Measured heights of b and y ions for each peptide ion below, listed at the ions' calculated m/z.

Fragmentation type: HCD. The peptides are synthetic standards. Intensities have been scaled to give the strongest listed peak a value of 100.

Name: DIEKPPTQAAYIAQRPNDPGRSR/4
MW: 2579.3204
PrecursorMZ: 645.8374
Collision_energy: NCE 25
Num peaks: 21
229.1183 9 b2+
286.6668 100 y5++
358.1609 6 b3+
455.2375 1 b8++
486.2558 3 b4+
490.7560 4 b9++
526.2745 3 b10++
557.9606 2 y15+++
572.3263 3 y5+
591.8080 3 y10++
627.3265 7 y11++
634.3294 7 y17+++
666.6803 3 y18+++
683.8685 4 y12++
699.0312 86 y19+++
741.7296 5 y20+++
765.4002 9 y13++
784.7438 13 y21+++
800.9188 4 y14++
801.3962 3 y7+
1005.0080 44 b18++

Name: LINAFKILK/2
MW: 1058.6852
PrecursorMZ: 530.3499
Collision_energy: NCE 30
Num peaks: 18
147.1128 11 y1+
227.1754 27 b2+
260.1969 6 y2+
341.2183 8 b3+
360.2444 1 y6++
373.2809 3 y3+
412.2554 4 b4+
417.2658 21 y7++
473.8078 20 y8++
501.3759 4 y4+
559.3239 1 b5+
648.4443 13 y5+
687.4188 13 b6+
719.4814 17 y6+
800.5029 8 b7+
833.5244 100 y7+
913.5870 4 b8+
946.6084 8 y8+

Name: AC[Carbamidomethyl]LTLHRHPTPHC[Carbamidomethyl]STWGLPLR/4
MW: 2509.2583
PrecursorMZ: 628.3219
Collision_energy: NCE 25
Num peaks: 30
175.1190 6 y1+
193.1315 8 y3++
232.0750 19 b2+
345.1591 6 b3+
371.2239 10 y6++
385.2558 46 y3+
495.2585 9 b8++
498.3398 12 y4+
527.9224 22 b13+++
545.2791 14 y9++
555.3613 100 y5+
556.9330 23 b14+++
590.6156 39 b15+++
594.3088 4 b10++
651.3322 11 y16+++
652.6420 12 b16+++
662.3350 7 y11++
671.6492 18 b17+++
709.3439 7 b18+++
711.3646 37 b12++
722.7094 14 y18+++
741.4406 44 y6+
760.4041 43 y19+++
761.3852 19 y13++
791.3799 7 b13++
813.7477 6 y20+++
834.8959 5 b14++
885.4197 15 b15++
929.5203 13 y8+
1006.9702 5 b17++

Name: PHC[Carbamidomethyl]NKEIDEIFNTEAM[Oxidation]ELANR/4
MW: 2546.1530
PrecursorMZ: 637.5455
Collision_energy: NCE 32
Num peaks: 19
175.1190 42 y1+
235.1190 43 b2+
289.1619 19 y2+
360.1990 90 y3+
375.1842 16 y6++
410.7027 16 y7++
473.2831 80 y4+
497.7242 17 b8++
533.5804 13 b13+++
562.2455 50 b9++
602.3256 100 y5+
618.7875 63 b10++
692.3217 27 b11++
749.3432 74 b12++
749.3610 74 y6+
799.8670 33 b13++
820.3982 63 y7+
891.4224 17 y15++
1236.5677 14 b10+